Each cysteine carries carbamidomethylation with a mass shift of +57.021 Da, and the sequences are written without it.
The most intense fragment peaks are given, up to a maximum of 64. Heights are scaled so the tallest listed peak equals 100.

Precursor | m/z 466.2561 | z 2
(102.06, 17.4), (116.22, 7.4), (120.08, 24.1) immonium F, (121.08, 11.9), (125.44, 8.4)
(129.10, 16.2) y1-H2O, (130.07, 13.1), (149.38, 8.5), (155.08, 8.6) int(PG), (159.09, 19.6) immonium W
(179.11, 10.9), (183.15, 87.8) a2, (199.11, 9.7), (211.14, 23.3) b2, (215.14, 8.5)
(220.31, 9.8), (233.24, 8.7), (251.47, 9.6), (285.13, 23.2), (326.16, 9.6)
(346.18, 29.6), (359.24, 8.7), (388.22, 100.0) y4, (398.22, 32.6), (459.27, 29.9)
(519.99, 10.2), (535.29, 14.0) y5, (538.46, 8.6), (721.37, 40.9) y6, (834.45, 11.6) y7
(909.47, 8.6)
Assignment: PLWFPGSK [0.99]
Modified residues: none; Precursor mass error: +1.4 ppm; Cleavages seen: 4 of 7; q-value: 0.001

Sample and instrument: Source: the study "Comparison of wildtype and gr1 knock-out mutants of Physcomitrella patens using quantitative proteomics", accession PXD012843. The sample was taken from Physcomitrium patens. Experimental condition: material: protonema; treatment: high light; time: 1 h; mixed genotypes: wild type background (plastid roGFP2 sensor line) and gr1 knockout. The sample was digested using trypsin. Instrument: Q Exactive; fragmentation: HCD.